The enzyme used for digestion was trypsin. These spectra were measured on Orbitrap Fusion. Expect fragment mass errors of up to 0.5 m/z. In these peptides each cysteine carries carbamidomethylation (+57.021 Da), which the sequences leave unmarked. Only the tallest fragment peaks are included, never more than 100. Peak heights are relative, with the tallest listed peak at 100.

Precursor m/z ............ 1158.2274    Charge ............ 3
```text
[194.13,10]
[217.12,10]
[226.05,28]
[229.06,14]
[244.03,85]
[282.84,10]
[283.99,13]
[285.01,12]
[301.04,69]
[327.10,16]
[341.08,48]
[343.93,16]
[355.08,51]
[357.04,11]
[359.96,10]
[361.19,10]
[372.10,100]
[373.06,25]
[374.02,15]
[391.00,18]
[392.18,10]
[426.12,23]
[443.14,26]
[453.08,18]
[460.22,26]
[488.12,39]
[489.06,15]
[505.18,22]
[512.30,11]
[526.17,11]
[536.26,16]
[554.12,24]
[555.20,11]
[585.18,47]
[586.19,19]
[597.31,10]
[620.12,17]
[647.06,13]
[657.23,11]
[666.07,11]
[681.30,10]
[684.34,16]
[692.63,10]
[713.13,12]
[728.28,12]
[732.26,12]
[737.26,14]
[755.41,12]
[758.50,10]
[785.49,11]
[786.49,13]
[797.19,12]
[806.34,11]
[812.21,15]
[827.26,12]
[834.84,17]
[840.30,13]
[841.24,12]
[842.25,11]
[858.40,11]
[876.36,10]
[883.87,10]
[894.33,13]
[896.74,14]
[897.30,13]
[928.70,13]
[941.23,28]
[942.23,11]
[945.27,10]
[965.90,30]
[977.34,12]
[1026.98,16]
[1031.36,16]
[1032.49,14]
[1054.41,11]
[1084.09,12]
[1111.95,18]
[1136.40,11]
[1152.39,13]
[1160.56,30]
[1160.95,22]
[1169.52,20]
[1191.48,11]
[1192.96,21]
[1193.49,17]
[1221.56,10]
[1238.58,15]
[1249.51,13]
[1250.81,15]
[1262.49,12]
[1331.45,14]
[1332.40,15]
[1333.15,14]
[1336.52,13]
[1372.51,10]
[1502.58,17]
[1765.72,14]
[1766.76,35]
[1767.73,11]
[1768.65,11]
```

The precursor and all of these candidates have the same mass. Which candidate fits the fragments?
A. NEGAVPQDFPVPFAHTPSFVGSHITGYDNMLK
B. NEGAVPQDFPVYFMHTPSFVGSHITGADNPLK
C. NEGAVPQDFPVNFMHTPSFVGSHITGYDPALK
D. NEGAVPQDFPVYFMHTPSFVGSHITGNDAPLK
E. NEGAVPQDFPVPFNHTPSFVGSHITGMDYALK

Result: A, NEGAVPQDFPVPFAHTPSFVGSHITGYDNMLK.

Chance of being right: 99%
Annotated peaks: 372.10 b4, 244.03 b2, 301.04 b3, 355.08 b4-NH3, 488.12 y4-NH3, 1160.56 y21^2, 226.05 b2-H2O, 941.23 y8 or b9-NH3, 443.14 a5, 373.06 b4 13C, 505.18 y4, 1111.95 y20^2, 834.84 y15^2, 620.12 y5, 489.06 y4-NH3 13C, 1765.72 y16, 1336.52 b26-H2O^2, 283.99 b3-NH3, 840.30 y7, 1152.39 precursor-H2O^3, 1054.41 y9, 1191.48 y10, 883.87 y16^2